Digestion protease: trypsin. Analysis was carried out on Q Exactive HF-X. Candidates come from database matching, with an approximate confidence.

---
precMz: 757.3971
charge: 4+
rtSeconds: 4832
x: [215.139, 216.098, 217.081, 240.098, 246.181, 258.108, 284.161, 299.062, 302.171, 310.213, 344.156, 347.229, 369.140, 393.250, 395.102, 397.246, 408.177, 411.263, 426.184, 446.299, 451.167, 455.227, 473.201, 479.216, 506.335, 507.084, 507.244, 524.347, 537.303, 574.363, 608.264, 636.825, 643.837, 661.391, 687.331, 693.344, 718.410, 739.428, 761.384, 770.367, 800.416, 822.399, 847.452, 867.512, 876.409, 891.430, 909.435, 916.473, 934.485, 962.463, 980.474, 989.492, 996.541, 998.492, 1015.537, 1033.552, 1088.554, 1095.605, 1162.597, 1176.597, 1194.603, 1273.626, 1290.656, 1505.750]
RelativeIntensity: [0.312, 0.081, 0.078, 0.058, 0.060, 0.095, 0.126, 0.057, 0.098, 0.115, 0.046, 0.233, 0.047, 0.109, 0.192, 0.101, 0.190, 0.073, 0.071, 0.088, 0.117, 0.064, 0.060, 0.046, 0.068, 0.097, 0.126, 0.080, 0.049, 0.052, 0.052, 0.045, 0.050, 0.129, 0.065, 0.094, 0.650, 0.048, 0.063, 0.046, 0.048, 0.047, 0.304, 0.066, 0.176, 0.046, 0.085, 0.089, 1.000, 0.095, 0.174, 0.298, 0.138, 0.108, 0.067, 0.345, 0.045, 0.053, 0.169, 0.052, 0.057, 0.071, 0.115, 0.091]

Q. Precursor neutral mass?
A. M = (m/z − 1.00728) × 4 = 3025.559 Da.

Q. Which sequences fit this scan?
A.
* TLSIYN[+0.9840]FSAPVLTLSQQEVSEGSQVTVK - near certain, 98%

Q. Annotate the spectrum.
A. 246.181 (y2), 347.229 (y3), 446.299 (y4), 661.391 (y6), 718.410 (y7), 847.452 (y8), 934.485 (y9), 1033.552 (y10), 1162.597 (y11), 1290.656 (y12), 1505.750 (y14), 215.139 (b2), 302.171 (b3), 693.344 (b6), 998.492 (b9), 1194.603 (b11), 916.473 (y9-H2O), 1015.537 (y10-H2O), 1273.626 (y12-NH3), 636.825 (y12-H2O(2+)), 284.161 (b3-H2O), 397.246 (b4-H2O), 822.399 (b7-H2O), 909.435 (b8-H2O), 980.474 (b9-H2O), 1176.597 (b11-H2O), 216.098 (int SQ), 217.081 (int SE), 240.098 (int QE-H2O), 258.108 (int QE), 310.213 (int PVL), 344.156 (int SQQ), 411.263 (int PVLT), 473.201 (int SQQE), 479.216 (int SIYN[+0.9840]), 524.347 (int PVLTL)

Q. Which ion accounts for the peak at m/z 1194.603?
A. The identity of the m/z 1194.603 peak is b11: the first 11 residues (TLSIYNFSAPV), charge 1+.